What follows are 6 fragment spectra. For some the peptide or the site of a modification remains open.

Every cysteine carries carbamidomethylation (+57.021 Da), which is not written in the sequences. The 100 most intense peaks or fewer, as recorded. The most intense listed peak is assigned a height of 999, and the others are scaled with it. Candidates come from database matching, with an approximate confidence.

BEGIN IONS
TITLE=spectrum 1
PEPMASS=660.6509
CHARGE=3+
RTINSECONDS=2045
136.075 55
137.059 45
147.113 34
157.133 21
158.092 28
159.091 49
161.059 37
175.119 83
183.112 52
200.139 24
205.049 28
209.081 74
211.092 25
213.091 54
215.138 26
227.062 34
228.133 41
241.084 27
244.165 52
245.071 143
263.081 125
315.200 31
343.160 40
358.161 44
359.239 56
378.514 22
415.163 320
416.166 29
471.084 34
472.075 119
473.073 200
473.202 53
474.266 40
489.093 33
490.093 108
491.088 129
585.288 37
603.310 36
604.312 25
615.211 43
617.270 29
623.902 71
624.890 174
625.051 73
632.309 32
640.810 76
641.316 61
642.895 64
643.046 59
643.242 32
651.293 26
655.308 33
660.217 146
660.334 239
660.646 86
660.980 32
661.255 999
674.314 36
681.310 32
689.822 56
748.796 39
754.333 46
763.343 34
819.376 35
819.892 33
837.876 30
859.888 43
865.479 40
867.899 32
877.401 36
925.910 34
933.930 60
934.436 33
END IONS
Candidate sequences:
- LNDLEDALQQAKEDLAR with a calcium ion in place of two protons (+37.947 Da); the site is not settled - 90%
Fragment assignments: 175.12 is y(1) | 359.24 is y(3) | 474.27 is y(4) | 640.81 is y(11)^2+ | 933.93 is y(16)^2+ | 228.13 is b(2) | 343.16 is b(3) | 585.29 is b(5) | 867.90 is b(15)^2+ | 158.09 is y(1)-NH3 | 632.31 is y(11)-NH3^2+ | 689.82 is y(12)-NH3^2+ | 754.33 is b(7)-NH3 | 200.14 is a(2) | 660.65 is precursor^3+ | 641.32 is y(11)^2+ M+1 | 660.98 is precursor^3+ M+1 | 934.44 is y(16)^2+ M+1

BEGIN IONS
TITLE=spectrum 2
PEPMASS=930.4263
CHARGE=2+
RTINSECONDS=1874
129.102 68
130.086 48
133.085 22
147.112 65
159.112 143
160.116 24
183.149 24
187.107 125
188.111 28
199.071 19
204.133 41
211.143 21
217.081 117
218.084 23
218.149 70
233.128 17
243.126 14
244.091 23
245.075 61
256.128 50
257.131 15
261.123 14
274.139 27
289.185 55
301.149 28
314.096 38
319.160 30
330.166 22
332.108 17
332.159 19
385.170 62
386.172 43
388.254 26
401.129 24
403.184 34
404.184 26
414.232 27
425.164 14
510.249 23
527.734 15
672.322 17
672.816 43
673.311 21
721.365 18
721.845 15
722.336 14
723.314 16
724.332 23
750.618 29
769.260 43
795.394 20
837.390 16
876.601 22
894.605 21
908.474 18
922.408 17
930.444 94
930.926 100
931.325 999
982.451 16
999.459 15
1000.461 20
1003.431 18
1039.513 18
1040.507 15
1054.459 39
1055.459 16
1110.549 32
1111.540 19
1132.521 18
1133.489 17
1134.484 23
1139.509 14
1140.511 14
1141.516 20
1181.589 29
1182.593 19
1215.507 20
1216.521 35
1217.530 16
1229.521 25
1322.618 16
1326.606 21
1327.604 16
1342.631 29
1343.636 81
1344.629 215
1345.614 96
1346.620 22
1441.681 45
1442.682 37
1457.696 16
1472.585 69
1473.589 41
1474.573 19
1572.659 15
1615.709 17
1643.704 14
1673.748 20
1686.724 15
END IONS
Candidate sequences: none found

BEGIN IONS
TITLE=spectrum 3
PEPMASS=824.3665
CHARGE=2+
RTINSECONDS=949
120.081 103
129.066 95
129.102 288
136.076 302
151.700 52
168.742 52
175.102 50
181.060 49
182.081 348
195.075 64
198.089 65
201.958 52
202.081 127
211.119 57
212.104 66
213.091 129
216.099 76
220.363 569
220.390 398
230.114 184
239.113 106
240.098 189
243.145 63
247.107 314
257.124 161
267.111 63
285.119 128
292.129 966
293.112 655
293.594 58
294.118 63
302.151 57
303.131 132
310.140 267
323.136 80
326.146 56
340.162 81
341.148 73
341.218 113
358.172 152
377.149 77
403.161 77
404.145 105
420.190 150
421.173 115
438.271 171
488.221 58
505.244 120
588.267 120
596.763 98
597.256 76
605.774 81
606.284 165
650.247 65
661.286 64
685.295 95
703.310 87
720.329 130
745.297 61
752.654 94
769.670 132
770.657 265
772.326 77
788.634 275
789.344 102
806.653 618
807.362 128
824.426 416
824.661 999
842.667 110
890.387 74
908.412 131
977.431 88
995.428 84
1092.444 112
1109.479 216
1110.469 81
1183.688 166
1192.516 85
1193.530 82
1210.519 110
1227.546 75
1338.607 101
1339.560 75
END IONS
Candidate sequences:
- KNDFTNSTSNTQQY - 99%
Theoretical neutral mass: 1646.7172 Da | Order not shown by the fragments: K1-N2
Fragment assignments: 182.08 is y(1) | 310.14 is y(2) | 243.15 is b(2) | 358.17 is b(3) | 505.24 is b(4) | 606.28 is b(5) | 720.33 is b(6) | 807.36 is b(7) | 908.41 is b(8) | 995.43 is b(9) | 1109.48 is b(10) | 1210.52 is b(11) | 605.77 is b(11)^2+ | 1338.61 is b(12) | 292.13 is y(2)-H2O | 293.11 is y(2)-NH3 | 420.19 is y(3)-H2O | 421.17 is y(3)-NH3 | 340.16 is b(3)-H2O | 341.15 is b(3)-NH3 | 488.22 is b(4)-NH3 | 588.27 is b(5)-H2O | 703.31 is b(6)-NH3 | 789.34 is b(7)-H2O | 890.39 is b(8)-H2O | 977.43 is b(9)-H2O | 1092.44 is b(10)-NH3 | 1192.52 is b(11)-H2O | 596.76 is b(11)-H2O^2+ | 597.26 is b(11)-NH3^2+ | 661.29 is b(12)-NH3^2+ | 285.12 is TNS-H2O internal | 303.13 is TNS internal | 120.08 is immonium F | 136.08 is immonium Y | 294.12 is y(2)-NH3 M+1 | 1193.53 is b(11)-H2O M+1

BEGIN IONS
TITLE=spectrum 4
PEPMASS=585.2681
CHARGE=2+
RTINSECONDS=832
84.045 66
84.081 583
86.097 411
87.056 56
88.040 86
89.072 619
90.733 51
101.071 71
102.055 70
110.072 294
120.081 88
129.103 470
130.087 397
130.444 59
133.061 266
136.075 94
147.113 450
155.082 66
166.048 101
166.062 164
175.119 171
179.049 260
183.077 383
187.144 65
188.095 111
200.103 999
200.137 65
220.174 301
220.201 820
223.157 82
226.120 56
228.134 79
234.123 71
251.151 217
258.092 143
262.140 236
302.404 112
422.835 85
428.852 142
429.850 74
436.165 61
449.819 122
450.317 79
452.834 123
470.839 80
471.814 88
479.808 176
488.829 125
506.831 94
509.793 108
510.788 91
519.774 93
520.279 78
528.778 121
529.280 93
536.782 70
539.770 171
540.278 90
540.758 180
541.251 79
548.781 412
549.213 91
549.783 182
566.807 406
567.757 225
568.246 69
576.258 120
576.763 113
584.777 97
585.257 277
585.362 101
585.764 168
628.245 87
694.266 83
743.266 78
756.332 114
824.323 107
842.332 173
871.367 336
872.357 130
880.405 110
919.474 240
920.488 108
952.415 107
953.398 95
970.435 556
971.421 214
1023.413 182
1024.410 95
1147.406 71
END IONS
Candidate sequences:
- AQVDEETLDK plus a sodium ion in place of a proton (+21.982 Da), site not determined - 90%
Fragment assignments: 147.11 is y(1) | 262.14 is y(2) | 756.33 is y(6) | 871.37 is y(7) | 970.44 is y(8) | 200.10 is b(2) | 694.27 is b(6) | 129.10 is y(1)-H2O | 130.09 is y(1)-NH3 | 183.08 is b(2)-NH3 | 84.05 is immonium E-H2O | 84.08 is immonium K-NH3 | 86.10 is immonium L/I | 88.04 is immonium D | 101.07 is immonium Q | 102.06 is immonium E

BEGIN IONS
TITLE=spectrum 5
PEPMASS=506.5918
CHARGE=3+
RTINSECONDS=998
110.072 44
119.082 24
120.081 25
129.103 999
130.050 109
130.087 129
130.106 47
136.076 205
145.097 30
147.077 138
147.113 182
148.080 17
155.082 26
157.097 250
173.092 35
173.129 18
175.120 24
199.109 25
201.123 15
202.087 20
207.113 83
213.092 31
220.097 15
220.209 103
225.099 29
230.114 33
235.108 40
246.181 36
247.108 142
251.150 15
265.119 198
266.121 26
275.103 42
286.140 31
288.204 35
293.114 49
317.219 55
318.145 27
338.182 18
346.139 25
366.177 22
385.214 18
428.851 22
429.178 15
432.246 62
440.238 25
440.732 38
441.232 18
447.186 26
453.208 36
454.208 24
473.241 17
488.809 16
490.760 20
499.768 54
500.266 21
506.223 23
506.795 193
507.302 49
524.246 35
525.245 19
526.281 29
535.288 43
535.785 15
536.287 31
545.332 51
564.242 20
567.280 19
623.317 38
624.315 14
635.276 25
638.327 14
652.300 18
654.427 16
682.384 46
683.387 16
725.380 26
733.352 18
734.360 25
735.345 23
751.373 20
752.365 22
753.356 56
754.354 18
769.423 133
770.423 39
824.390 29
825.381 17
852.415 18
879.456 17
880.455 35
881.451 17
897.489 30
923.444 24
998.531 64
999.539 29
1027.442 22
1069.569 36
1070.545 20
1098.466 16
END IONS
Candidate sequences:
- REQQERLSTENK - 15%
- GYMPATISFFDLR - 10%
Different peptides fit this precursor.
Fragment assignments for the leading candidate: 147.11 is y(1) | 129.10 is y(1)-H2O | 130.09 is y(1)-NH3 | 473.24 is y(4)-H2O | 130.11 is y(1)-H2O M+1

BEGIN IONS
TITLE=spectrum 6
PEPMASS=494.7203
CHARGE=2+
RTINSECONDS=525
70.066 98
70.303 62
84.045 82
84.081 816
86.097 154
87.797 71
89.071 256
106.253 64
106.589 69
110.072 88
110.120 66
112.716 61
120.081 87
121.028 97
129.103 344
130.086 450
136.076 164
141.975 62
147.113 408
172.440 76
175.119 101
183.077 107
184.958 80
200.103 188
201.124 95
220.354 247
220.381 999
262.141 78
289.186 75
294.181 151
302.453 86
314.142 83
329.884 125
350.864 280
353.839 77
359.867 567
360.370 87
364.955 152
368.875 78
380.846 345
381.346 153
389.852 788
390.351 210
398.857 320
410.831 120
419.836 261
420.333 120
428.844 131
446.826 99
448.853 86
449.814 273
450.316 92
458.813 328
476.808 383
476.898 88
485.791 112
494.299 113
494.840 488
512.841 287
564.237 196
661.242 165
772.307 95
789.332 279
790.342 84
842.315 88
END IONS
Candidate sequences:
- AQNIDYDK with a sodium ion in place of a proton (+21.982 Da) (unlocalised) - 90%
Fragment assignments: 147.11 is y(1) | 262.14 is y(2) | 789.33 is y(6) | 200.10 is b(2) | 314.14 is b(3) | 564.24 is b(5) | 842.32 is b(7) | 129.10 is y(1)-H2O | 130.09 is y(1)-NH3 | 772.31 is y(6)-NH3 | 183.08 is b(2)-NH3 | 84.05 is immonium Q-NH3 | 84.08 is immonium K-NH3 | 86.10 is immonium L/I | 136.08 is immonium Y | 790.34 is y(6) M+1

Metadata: The sample under study is from Saccharomyces cerevisiae. Sample details: strain: BY4741; material: anti-HA immunoprecipitate of cell lysate; genotype: wild type; treatment: anti-HA immunoprecipitation; medium: YPD; extract: in-gel tryptic digest. Enzyme: trypsin. Run on Q Exactive HF, fragmented with HCD.